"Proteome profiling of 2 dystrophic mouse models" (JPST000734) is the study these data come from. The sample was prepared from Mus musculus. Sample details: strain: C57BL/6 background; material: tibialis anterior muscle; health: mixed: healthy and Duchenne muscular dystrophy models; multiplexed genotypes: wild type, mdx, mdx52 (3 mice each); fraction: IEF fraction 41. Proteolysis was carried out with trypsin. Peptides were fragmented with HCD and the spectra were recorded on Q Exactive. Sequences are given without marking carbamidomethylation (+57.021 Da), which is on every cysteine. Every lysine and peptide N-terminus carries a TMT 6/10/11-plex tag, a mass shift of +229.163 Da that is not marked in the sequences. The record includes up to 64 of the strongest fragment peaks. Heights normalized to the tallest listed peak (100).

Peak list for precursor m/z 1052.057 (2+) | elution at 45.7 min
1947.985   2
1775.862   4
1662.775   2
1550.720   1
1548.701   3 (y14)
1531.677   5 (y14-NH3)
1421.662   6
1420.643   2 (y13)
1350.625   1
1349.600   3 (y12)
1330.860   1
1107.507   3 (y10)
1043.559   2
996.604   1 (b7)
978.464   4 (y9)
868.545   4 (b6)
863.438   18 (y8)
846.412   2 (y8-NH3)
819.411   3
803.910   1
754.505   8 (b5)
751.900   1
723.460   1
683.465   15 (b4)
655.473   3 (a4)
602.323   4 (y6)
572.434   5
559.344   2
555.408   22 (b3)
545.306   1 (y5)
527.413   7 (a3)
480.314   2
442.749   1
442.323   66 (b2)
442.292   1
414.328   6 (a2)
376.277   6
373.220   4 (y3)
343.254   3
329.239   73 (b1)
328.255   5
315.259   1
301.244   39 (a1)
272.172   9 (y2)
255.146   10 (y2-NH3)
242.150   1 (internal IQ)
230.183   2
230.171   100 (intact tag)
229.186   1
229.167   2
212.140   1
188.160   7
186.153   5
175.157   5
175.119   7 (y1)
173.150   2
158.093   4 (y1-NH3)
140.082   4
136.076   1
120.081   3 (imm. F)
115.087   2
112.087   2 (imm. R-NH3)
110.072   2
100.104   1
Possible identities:
1. VLIQANQEDNFGTATPR - 0.99
Bond coverage: 14 of 16
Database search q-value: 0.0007
Protein's organism: Mus musculus